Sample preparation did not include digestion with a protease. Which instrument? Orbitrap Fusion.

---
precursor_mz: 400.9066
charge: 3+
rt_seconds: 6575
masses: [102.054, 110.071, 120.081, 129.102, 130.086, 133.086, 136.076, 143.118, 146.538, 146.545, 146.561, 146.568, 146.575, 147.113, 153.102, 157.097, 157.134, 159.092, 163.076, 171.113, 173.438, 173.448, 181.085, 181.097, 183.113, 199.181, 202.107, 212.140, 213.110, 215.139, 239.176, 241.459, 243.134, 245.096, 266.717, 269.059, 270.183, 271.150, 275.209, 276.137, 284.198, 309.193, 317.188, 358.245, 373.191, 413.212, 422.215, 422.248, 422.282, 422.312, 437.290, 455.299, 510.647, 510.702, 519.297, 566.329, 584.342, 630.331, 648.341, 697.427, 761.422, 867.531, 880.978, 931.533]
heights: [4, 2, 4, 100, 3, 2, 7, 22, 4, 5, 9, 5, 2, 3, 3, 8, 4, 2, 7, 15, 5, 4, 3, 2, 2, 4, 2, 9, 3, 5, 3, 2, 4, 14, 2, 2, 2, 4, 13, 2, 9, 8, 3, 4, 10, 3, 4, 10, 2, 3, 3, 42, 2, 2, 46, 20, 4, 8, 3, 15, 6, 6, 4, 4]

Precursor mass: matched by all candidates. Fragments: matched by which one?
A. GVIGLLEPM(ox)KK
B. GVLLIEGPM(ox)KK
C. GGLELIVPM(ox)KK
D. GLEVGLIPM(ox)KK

Answer A: GVIGLLEPM(ox)KK.

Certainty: confident, 99%
Marked peaks: 147.113 is y1, 275.209 is y2, 422.248 is y3, 519.297 is y4, 648.341 is y5, 761.422 is y6, 931.533 is y8, 157.097 is b2, 270.183 is b3, 130.086 is y1-NH3, 358.245 is y3-CH4SO, 455.299 is y4-CH4SO, 584.342 is y5-CH4SO, 630.331 is y5-H2O, 697.427 is y6-CH4SO, 867.531 is y8-CH4SO, 309.193 is b4-H2O, 422.282 is b5-H2O, 129.102 is a2, 143.118 is int IG-CO, 171.113 is int IG, 215.139 is int LE-CO, 243.134 is int LE, 245.096 is int PM(ox), 276.137 is int M(ox)K, 284.198 is int IGL, 373.191 is int PM(ox)K, 102.054 is immonium E